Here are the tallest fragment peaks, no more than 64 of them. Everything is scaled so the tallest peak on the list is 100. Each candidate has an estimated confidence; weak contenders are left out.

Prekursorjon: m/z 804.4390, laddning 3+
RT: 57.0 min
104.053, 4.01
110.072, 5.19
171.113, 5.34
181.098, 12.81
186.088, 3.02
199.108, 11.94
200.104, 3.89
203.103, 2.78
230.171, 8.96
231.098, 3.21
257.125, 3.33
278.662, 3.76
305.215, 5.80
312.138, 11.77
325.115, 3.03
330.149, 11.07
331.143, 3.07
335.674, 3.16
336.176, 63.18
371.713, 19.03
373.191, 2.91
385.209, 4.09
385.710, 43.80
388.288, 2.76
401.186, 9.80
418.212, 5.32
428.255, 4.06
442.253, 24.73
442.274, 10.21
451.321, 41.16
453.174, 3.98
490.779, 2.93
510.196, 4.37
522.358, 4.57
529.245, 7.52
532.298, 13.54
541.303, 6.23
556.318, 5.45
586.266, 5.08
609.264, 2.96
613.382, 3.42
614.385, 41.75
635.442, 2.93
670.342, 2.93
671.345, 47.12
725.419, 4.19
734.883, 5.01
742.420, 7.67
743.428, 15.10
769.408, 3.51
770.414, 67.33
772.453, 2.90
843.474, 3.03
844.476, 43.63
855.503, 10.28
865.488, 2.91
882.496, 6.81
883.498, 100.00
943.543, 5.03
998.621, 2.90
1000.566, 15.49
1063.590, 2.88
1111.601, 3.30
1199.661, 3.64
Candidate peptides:
1) (tmtpro)-HNDVIPTMAQGVTEYK(tmtpro): confident, 99%
Mods: a TMTpro tag on the N-terminus and a TMTpro tag on K16
Chemical formula: C94[13C]14H173N23[15N]4O32S
Monoisotopic mass: 2410.2812 Da
Error: +5.8 ppm
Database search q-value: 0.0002
Protein match: [Pyruvate dehydrogenase (acetyl-transferring)] kinase isozyme 1, mitochondrial (Pdk1, Q8BFP9)
Order taken from the database: A9-Q10
Peak assignments:
* 104.053 = imm M
* 110.072 = imm H
* 171.113 = int PT-CO
* 181.098 = int PT-H2O
* 186.088 = int QG
* 199.108 = int PT
* 200.104 = int AQ
* 203.103 = int TE-CO
* 231.098 = int TE
* 257.125 = int AQG
* 278.662 = b2^2
* 305.215 = cleaved tag
* 312.138 = int PTM-H2O
* 330.149 = int PTM
* 331.143 = int MAQ
* 336.176 = b3^2
* 385.710 = b4^2
* 401.186 = int PTMA
* 442.253 = b5^2
* 442.274 = b1
* 451.321 = y1
* 490.779 = b6^2
* 529.245 = int PTMAQ
* 532.298 = b7-H2O^2
* 541.303 = b7^2
* 556.318 = b2
* 586.266 = int PTMAQG
* 614.385 = y2
* 671.345 = b3
* 725.419 = y3-H2O
* 734.883 = b11^2
* 742.420 = a4
* 743.428 = y3
* 770.414 = b4
* 844.476 = y4
* 855.503 = a5
* 865.488 = b5-H2O
* 883.498 = b5
* 943.543 = y5
* 1000.566 = y6
* 1063.590 = b7-H2O
* 1111.601 = y7-NH3
* 1199.661 = y8

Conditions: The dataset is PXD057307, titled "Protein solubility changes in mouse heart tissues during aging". The sample was prepared from Mus musculus. The sample: material: heart tissue; fraction: 40. Digestion protease: trypsin. Spectra were recorded on Q Exactive HF using HCD fragmentation.